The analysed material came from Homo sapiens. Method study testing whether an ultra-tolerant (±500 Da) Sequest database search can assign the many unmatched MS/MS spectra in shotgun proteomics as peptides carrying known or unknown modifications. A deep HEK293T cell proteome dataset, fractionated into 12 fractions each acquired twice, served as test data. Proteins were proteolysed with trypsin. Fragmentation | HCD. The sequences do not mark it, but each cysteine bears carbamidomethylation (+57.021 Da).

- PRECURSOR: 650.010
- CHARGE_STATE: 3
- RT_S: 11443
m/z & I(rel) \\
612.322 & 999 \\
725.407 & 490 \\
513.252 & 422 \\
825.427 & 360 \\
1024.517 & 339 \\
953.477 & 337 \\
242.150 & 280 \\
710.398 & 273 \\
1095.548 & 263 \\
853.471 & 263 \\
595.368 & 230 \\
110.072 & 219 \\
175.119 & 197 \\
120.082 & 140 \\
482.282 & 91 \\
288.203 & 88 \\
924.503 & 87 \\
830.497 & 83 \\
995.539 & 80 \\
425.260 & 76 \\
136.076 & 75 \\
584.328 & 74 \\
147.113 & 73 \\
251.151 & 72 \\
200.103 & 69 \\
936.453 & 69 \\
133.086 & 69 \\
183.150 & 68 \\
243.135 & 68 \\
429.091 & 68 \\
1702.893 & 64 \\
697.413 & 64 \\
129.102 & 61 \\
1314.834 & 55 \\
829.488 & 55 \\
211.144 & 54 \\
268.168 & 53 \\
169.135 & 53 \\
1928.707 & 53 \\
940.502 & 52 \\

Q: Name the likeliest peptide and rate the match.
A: [+43.0058]-RQNAVLQAAQDDLGHLR
Chance of being right: 99%

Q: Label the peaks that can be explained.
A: b5 = 612.32 | b6 = 725.41 | b4 = 513.25 | y7 = 825.43 | y9 = 1024.52 | y8 = 953.48 | int(LQ) = 242.15 | y6 = 710.40 | y10 = 1095.55 | b7 = 853.47 | y5 = 595.37 | H immonium = 110.07 | y1 = 175.12 | y4 = 482.28 | y2 = 288.20 | b8 = 924.50 | b9 = 995.54 | y3 = 425.26 | a5 = 584.33 | int(HL) = 251.15 | int(QA) = 200.10 | y8-NH3 = 936.45 | a6 = 697.41

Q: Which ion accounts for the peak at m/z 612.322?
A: The ion b5 accounts for m/z 612.322: the first 5 residues (RQNAV), charge 1+.

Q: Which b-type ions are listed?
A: b4, b5, b6, b7, b8 and b9.

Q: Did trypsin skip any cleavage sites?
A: 1 skipped, after R1.

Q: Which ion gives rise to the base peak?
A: m/z 612.322 is assigned as b5, that is, the first 5 residues (RQNAV), charge 1+.